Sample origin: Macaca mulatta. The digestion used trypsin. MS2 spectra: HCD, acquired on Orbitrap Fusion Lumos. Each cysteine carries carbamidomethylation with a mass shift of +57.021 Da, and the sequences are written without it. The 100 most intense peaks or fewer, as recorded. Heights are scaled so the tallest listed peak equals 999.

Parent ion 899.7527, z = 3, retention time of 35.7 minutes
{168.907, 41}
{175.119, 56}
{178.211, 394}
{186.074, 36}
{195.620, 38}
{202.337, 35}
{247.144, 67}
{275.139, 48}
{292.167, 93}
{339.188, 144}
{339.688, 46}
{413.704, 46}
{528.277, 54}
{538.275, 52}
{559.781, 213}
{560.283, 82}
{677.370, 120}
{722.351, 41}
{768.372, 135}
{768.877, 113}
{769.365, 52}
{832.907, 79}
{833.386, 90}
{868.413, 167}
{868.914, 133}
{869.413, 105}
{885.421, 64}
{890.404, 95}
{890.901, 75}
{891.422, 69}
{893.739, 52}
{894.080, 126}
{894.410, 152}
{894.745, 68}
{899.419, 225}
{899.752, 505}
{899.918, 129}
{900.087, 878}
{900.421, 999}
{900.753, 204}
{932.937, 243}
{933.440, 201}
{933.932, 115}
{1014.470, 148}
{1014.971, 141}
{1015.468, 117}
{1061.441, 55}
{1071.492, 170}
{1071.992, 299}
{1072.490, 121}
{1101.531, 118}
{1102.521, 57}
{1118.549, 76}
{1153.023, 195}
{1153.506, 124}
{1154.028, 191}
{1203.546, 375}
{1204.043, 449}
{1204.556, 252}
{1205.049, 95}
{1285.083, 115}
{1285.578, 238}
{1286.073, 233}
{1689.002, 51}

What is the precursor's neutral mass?
The value is 2696.236 Da, the product of (m/z − 1.00728) and 3.

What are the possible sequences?
- KYTYNYEAESSSGVPGTADSRSATR	secure, 99%

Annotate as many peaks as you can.
* 175.119 = y1 +R
* 677.370 = y6
* 339.188 = y6++
* 1118.549 = y11
* 559.781 = y11++
* 768.372 = y16++
* 832.907 = y17++ +E
* 868.413 = y18++ +A
* 932.937 = y19++ +E
* 1014.470 = y20++ +Y
* 1071.492 = y21++ +N
* 1153.023 = y22++ +Y
* 1203.546 = y23++ +T
* 1285.083 = y24++ +Y
* 292.167 = b2 +KY
* 833.386 = b6
* 1101.531 = y11-NH3
* 275.139 = b2-NH3
* 893.739 = p-H2O+++
* 894.080 = p-NH3+++
* 899.752 = p+++
* 339.688 = y6++ iso1
* 560.283 = y11++ iso1
* 768.877 = y16++ iso1
* 868.914 = y18++ iso1
* 869.413 = y18++ iso2
* 894.410 = p-NH3+++ iso1
* 894.745 = p-NH3+++ iso2
* 900.087 = p+++ iso1
* 900.421 = p+++ iso2
* 900.753 = p+++ iso3
* 933.440 = y19++ iso1
* 1014.971 = y20++ iso1
* 1015.468 = y20++ iso2
* 1071.992 = y21++ iso1
* 1072.490 = y21++ iso2
* 1204.043 = y23++ iso1
* 1285.578 = y24++ iso1
* 1286.073 = y24++ iso2

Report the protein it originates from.
Apolipoprotein B-100 (APOB, F7CEU1), residues 47 to 71 (shared; other genes: 1).

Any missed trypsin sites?
2 in total, after K1 and R21.

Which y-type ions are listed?
y1, y6, y11, y16, y17, y18, y19, y20, y21, y22, y23 and y24.